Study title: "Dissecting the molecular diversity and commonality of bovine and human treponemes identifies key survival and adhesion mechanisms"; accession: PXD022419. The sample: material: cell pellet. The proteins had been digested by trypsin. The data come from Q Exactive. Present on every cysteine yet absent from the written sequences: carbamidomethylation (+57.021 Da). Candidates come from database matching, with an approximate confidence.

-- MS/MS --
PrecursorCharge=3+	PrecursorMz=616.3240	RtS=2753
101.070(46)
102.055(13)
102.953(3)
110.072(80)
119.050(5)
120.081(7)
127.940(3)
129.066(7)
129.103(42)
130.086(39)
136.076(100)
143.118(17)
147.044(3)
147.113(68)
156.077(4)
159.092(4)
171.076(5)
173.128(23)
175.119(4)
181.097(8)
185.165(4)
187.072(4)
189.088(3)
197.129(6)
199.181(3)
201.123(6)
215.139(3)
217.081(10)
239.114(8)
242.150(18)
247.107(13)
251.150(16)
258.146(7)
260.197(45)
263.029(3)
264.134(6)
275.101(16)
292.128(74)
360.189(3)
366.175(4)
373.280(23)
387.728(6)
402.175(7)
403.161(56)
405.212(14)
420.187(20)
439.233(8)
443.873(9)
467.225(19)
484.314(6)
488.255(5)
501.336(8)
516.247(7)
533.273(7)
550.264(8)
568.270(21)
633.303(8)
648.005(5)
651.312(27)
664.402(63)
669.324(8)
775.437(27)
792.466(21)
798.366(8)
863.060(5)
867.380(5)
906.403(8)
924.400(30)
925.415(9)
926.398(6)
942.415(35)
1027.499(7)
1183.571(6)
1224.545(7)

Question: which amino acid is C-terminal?
Lysine, K.

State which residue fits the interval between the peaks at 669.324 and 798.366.
Delta = 129.042; match: glutamate (E) (residue mass 129.043).

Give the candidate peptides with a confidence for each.
TDIHTTESGLQYQIIK
Confidence: 99%

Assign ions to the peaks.
147.113,y(1)+ +K
260.197,y(2)+ +I
373.280,y(3)+ +I
501.336,y(4)+ +Q
664.402,y(5)+ +Y
792.466,y(6)+ +Q
217.081,b(2)+ +TD
467.225,b(4)+ +IH
568.270,b(5)+ +T
669.324,b(6)+ +T
798.366,b(7)+ +E
942.415,b(9)+ +SG
1183.571,b(11)+ +LQ
129.103,y(1)-H2O+
130.086,y(1)-NH3+
484.314,y(4)-NH3+
775.437,y(6)-NH3+
550.264,b(5)-H2O+
651.312,b(6)-H2O+
867.380,b(8)-H2O+
924.400,b(9)-H2O+
189.088,a(2)+
439.233,a(4)+
239.114,int HT
242.150,int LQ
251.150,int IH
258.146,int SGL
264.134,int QY-CO
292.128,int QY
366.175,int DIH
405.212,int LQY
420.187,int QYQ
533.273,int LQYQ
101.070,imm(Q)
102.055,imm(E)
110.072,imm(H)
136.076,imm(Y)

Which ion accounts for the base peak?
What appears at m/z 136.076 is imm(Y), namely the immonium ion of tyrosine.

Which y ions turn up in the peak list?
y1, y2, y3, y4, y5 and y6.

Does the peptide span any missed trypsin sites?
None were missed.